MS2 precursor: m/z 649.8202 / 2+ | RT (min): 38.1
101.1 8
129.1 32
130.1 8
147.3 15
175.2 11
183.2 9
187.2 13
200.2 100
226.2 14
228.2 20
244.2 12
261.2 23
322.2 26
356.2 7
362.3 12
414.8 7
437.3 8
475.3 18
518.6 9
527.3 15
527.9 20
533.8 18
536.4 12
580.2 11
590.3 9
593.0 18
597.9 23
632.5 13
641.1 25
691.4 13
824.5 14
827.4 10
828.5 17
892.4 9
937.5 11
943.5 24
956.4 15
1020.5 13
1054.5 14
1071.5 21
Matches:
1) NIQDHTDLTNK [99%]
Modifications: none
Elemental formula: C53H87N17O21
Monoisotopic mass: 1297.6262 Da
Precursor error: -0.3 ppm
Matched intensity: 62%
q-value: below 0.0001
Residues whose order the peaks leave open: T6-D7, N10-K11
Peak identities: y1-H2O = 129.1, a2 = 200.2, b2 = 228.2, y2-NH3 = 244.2, y2 = 261.2, b3 = 356.2, y3 = 362.3, y7²⁺ = 414.8, y4 = 475.3, y9²⁺ = 536.4, y5 or b5-H2O = 590.3, y10²⁺ = 593.0, prec-H2O²⁺ = 641.1, y6 = 691.4, b7 = 824.5, y7 = 828.5, b8 = 937.5, y8 = 943.5, b9-H2O = 1020.5, y9-NH3 = 1054.5, y9 = 1071.5

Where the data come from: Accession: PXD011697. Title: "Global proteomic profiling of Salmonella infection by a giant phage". The sample: organism: Salmonella enterica serovar Typhimurium; material: cells; medium: M9CA medium with glucose. The peptides come from proteins digested with trypsin. Mass spectrometer used: Orbitrap Fusion Lumos. Fragment m/z values are accurate only to about 0.5.